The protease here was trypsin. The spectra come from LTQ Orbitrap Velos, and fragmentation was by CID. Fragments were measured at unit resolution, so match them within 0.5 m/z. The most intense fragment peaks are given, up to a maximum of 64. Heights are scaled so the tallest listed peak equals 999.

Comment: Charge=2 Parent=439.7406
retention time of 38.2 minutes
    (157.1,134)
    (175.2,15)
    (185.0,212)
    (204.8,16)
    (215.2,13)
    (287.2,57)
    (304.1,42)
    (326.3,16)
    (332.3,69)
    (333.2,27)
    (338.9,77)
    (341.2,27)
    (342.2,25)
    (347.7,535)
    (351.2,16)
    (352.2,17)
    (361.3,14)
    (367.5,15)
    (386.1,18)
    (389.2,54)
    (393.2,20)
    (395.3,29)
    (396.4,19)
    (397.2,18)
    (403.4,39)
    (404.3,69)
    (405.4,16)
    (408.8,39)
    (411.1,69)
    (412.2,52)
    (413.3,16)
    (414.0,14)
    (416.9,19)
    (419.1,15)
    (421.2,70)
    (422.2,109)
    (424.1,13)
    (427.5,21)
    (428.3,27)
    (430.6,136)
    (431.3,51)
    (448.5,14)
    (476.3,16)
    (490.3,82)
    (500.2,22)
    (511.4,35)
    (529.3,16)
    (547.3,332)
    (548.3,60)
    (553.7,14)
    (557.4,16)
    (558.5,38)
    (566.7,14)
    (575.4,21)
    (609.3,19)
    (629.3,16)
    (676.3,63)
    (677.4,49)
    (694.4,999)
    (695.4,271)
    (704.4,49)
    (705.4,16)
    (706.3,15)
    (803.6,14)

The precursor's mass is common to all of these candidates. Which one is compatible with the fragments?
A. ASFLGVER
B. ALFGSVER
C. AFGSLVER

Pick B, ALFGSVER.

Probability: 99%
Peak annotations: a2 or y1-H2O 157.1, b2 185.0, y2-NH3 287.2, y2 304.1, b3 332.3, y6(2+) 347.7, b4 389.2, y3 403.4, y7(2+) 404.3, p-H2O(2+) 430.6, y4 490.3, y5 547.3, y5+i 548.3, b6 575.4, y6 694.4, y6+i 695.4, b7 704.4, b7+i 705.4